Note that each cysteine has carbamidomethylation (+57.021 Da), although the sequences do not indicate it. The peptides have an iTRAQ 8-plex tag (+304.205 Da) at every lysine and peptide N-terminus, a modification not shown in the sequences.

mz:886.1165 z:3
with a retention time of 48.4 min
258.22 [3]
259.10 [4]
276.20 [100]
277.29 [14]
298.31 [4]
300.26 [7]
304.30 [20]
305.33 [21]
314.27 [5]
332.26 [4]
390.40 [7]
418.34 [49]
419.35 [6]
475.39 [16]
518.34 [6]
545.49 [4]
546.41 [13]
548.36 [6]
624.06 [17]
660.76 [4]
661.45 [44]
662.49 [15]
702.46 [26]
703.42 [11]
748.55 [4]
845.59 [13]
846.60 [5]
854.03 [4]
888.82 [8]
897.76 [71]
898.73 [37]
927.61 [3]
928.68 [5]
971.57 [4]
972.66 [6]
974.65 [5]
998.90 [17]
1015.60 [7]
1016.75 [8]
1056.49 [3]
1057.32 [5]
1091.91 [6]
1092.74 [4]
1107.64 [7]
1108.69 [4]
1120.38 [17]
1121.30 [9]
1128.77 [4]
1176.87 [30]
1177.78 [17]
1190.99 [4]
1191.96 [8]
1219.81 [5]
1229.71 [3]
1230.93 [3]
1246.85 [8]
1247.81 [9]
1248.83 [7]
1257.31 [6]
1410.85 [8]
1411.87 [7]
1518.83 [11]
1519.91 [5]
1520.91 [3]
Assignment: LGADSDPFSTDTLSSRPLSETR
Confidence: 90%
Alternatives: nothing close
Calculated mass: 2655.3295 Da | Precursor mass error: -0.7 ppm | Backbone bonds with an ion: 10 of 21
Matched peaks:
- 258.22: y2-H2O
- 259.10: y2-NH3
- 276.20: y2
- 390.40: a1
- 418.34: b1
- 419.35: b1 13C
- 475.39: b2
- 518.34: a3
- 546.41: b3
- 624.06: y11 2+
- 661.45: b4
- 662.49: b4 13C
- 702.46: y6
- 703.42: y6 13C
- 748.55: b5
- 845.59: b6-H2O
- 846.60: b6-H2O 13C
- 897.76: y16 2+
- 927.61: y8-H2O
- 998.90: y18 2+
- 1015.60: y9-NH3
- 1107.64: b8
- 1108.69: b8 13C
- 1120.38: y21 2+
- 1229.71: y11-NH3
- 1246.85: y11
- 1410.85: b11
- 1411.87: b11 13C

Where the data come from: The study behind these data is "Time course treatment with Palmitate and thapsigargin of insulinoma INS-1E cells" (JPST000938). Species sampled: Rattus rattus. Sample conditions: material: INS-1E insulinoma cells; strain: INS-1E. Proteolysis: trypsin. Fragment spectra were generated by CID and measured on LTQ Orbitrap Velos. Fragment masses are of low resolution, good to about 0.5 m/z.